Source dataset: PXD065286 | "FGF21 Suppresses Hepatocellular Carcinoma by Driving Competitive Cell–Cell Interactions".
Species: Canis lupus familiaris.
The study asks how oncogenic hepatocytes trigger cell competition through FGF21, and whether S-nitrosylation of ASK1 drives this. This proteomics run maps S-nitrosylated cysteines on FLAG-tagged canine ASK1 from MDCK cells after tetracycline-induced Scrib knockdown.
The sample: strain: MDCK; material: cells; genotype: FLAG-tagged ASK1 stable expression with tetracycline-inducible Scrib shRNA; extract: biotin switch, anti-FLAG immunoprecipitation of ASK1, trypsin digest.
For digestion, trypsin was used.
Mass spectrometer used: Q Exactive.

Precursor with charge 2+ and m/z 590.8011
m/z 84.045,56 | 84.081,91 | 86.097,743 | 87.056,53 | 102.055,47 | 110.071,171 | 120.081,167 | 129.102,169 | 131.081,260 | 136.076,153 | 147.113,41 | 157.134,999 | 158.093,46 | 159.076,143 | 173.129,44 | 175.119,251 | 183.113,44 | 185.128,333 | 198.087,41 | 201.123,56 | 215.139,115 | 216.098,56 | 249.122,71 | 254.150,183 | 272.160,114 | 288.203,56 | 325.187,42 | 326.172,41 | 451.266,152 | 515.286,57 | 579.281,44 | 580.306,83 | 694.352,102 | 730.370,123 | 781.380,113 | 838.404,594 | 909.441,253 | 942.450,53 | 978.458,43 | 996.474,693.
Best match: ALSAGSNEYLR, almost certain, 99%
Calculated monoisotopic mass: 1179.5884 Da
Bonds covered: 9 of 10
Protein: mitogen-activated protein kinase kinase kinase (MAP3K5, A0A8C0M897)
Location: 945-955
Protein's organism: Canis lupus
Specificity: one end was not made by the enzyme
Residues the ladder does not order: A1-L2
Peaks accounted for: 84.045 [imm. E-H2O] | 86.097 [imm. L/I] | 87.056 [imm. N] | 102.055 [imm. E] | 131.081 [int(SA-CO)] | 136.076 [imm. Y] | 157.134 [a_2] | 158.093 [y_1-NH3] | 159.076 [int(SA)] | 173.129 [int(LS-CO)] | 175.119 [y_1] | 183.113 [int(LS-H2O)] | 185.128 [b_2] | 198.087 [int(SAG-H2O)] | 201.123 [int(LS)] | 216.098 [int(SAG)] | 254.150 [b_3-H2O] | 272.160 [b_3] | 288.203 [y_2] | 325.187 [b_4-H2O] | 451.266 [y_3] | 580.306 [y_4] | 694.352 [y_5] | 781.380 [y_6] | 838.404 [y_7] | 909.441 [y_8] | 978.458 [y_9-H2O] | 996.474 [y_9]